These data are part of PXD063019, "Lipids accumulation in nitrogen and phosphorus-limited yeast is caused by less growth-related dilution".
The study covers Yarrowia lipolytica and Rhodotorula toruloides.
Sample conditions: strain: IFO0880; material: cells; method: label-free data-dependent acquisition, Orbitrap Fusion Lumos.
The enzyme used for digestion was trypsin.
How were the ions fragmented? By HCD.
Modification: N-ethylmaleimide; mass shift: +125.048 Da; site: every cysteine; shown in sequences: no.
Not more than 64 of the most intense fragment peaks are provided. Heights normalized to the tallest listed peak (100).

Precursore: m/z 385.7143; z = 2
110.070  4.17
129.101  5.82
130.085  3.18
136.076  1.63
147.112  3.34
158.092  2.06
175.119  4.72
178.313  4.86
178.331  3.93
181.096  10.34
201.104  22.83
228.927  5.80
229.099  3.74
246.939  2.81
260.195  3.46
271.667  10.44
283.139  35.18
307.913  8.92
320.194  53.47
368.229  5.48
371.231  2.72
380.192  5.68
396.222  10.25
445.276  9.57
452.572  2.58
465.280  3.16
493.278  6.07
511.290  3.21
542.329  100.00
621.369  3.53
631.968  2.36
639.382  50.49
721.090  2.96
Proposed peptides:
* MPPGQIK, high
PTMs: none
Chemical formula: C34H59N9O9S
Error: -2.1 ppm
Cleavages seen: 5 of 6
Neutral mass: 769.414 Da
Order taken from the database: G4-Q5
Fragment ions:
129.101: y1-H2O
130.085: y1-NH3
147.112: y1
201.104: a2
229.099: b2
260.195: y2
271.667: y5++
283.139: int. PGQ
320.194: y6++
371.231: y3-NH3
380.192: int. PPGQ
396.222: int. PGQI
445.276: y4
493.278: int. PPGQI
542.329: y5
639.382: y6